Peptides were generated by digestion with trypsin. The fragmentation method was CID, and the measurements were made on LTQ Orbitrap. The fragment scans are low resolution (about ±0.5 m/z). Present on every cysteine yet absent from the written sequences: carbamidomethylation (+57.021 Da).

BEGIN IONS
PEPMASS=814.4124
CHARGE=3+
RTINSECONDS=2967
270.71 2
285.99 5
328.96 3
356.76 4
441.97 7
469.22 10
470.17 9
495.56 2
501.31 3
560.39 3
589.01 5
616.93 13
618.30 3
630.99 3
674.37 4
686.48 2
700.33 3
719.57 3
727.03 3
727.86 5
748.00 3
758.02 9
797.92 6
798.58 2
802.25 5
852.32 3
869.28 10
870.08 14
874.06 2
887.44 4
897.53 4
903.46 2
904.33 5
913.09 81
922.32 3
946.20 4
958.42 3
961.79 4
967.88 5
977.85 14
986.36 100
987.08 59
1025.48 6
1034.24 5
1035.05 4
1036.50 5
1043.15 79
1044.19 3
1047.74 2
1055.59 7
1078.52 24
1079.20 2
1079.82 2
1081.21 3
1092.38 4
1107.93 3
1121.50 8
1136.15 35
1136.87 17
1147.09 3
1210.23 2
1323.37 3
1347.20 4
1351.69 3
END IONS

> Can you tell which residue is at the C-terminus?
It is lysine (K).

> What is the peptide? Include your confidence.
GIDALFSNFEDIEKIDEKTEK [almost certain, 99%]

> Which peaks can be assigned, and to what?
y10++: 616.93
y11++: 674.37
y19+++: 758.02
y14++: 869.28
y15++: 913.09
y16-H2O++ or y16-NH3++: 977.85
y16++: 986.36
y17++: 1043.15
y18++: 1078.52
y19++: 1136.15

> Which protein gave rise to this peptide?
Chromosome segregation DNA-binding protein (C8U37_11311, A0A2T5IIF8), residues 12 to 32.

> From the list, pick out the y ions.
y10, y11, y14, y15, y16, y17, y18 and y19.

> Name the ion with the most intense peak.
At m/z 986.36: y16++, corresponding to the last 16 residues (FSNFEDIEKIDEKTEK), charge 2+.